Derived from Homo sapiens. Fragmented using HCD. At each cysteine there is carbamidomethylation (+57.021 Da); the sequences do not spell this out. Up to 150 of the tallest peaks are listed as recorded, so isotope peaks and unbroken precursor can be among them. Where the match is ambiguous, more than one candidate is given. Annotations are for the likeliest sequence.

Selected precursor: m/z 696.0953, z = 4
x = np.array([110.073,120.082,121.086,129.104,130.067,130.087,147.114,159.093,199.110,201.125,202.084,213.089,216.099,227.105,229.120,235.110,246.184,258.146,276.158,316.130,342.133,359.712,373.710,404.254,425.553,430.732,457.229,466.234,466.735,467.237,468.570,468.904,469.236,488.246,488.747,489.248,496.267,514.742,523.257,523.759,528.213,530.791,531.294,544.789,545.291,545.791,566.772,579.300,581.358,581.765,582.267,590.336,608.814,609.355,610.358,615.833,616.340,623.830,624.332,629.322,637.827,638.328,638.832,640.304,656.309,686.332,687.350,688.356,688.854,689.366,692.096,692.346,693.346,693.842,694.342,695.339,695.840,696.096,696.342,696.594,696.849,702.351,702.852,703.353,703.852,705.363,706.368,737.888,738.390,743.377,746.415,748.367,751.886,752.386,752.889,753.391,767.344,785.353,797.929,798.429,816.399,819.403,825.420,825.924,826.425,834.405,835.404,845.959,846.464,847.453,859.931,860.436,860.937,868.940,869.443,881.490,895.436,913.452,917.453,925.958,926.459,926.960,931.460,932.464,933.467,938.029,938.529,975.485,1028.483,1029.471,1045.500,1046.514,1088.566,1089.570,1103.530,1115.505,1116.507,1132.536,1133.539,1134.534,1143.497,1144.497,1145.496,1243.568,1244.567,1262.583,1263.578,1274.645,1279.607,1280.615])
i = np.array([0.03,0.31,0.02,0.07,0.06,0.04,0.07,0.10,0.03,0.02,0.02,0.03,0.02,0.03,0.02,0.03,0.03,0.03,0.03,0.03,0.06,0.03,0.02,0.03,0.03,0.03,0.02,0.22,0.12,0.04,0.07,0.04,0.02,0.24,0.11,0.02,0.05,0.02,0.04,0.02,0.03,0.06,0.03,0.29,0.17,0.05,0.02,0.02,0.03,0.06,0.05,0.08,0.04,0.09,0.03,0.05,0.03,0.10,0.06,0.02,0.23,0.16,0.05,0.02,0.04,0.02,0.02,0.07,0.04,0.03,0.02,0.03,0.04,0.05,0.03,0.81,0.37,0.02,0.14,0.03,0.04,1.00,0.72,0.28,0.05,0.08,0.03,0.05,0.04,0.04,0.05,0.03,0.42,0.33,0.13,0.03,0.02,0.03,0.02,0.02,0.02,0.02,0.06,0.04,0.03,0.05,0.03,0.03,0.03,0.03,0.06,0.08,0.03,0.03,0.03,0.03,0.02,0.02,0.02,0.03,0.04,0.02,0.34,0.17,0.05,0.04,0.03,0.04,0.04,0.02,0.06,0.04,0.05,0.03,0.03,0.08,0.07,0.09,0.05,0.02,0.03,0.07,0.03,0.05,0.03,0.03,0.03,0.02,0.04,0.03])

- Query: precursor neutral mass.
  (m/z − 1.00728) × 4 = 2780.352 Da.

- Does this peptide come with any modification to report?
  No, there is none to report.

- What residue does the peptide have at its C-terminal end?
  That is lysine (K).

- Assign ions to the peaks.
  702.35 [b11++], 702.85 [b11++ iso1], 751.89 [b12++], 931.46 [y7], 752.39 [b12++ iso1], 120.08 [imm(F)], 544.79 [b9++], 703.35 [b11++ iso2], 488.25 [b8++], 637.83 [b10++], 466.23 [y7++], 932.46 [y7 iso1], 545.29 [b9++ iso1], 638.33 [b10++ iso1], 752.89 [b12++ iso2], 466.74 [y7++ iso1], 488.75 [b8++ iso1], 159.09 [imm(W)], 1132.54 [y9], 609.36 [b5], 590.34 [y4], 860.44 [b14-H2O++ iso1], 1115.51 [y9-NH3], 705.36 [y5], 129.10 [y1-H2O], 468.57 [b11+++], 1116.51 [y9-NH3 iso1], 147.11 [y1], 342.13 [internal-PED], 1045.50 [y8], 859.93 [b14-H2O++], 825.42 [b13++], 933.47 [y7 iso2], 703.85 [b11++ iso3], 1133.54 [y9 iso1], 1088.57 [b9], 693.84 [b11-NH3++], 746.42 [b6], 834.41 [y6], 638.83 [b10++ iso2], 496.27 [b4], 545.79 [b9++ iso2], 825.92 [b13++ iso1], 1279.61 [y10], 975.49 [b8], 743.38 [b12-NH3++], 468.90 [b11+++ iso1], 656.31 [internal-PEDWK], 130.09 [y1-NH3], 1028.48 [y8-NH3], 926.46 [b15++ iso1], 467.24 [y7++ iso2], 523.26 [y8++], 693.35 [b11-H2O++], 316.13 [internal-WE], 404.25 [y3], 1262.58 [y10-NH3], 425.55 [b10+++], 581.36 [a5], 706.37 [y5 iso1], 610.36 [b5 iso1], 110.07 [imm(H)], 694.34 [b11-NH3++ iso1], 199.11 [internal-PE-CO], 227.11 [internal-PE], 868.94 [b14++], 925.96 [b15++], 430.73 [b7++], 1089.57 [b9 iso1], 860.94 [b14-H2O++ iso2], 528.21 [internal-PEDW], 826.43 [b13++ iso2], 276.16 [y2], 753.39 [b12++ iso3], 258.15 [y2-H2O], 785.35 [internal-PEDWKE], 869.44 [b14++ iso1], 235.11 [internal-FS], 835.40 [y6 iso1], 1280.62 [y10 iso1], 1263.58 [y10-NH3 iso1], 457.23 [y7-H2O++], 696.10 [prec++++], 640.30 [y10++], 489.25 [b8++ iso2], 373.71 [b6++], 816.40 [y6-H2O], 913.45 [y7-H2O], 687.35 [y5-H2O], 514.74 [y8-NH3++], 469.24 [b11+++ iso2], 523.76 [y8++ iso1], 201.13 [internal-DL-CO], 566.77 [y9++], 202.08 [internal-SN], 926.96 [b15++ iso2], 121.09 [imm(F) iso1], 895.44 [y14-NH3++], 917.45 [b15-NH3++], 629.32 [b10-NH3++], 1134.53 [y9 iso2], 1274.65 [b10], 229.12 [internal-DL]

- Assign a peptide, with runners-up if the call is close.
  {"RTTHLHNDLWEVFSNPEDWKEK": "99%"}

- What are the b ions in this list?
  b4, b5, b6, b7, b8, b9, b10, b11, b12, b13, b14 and b15.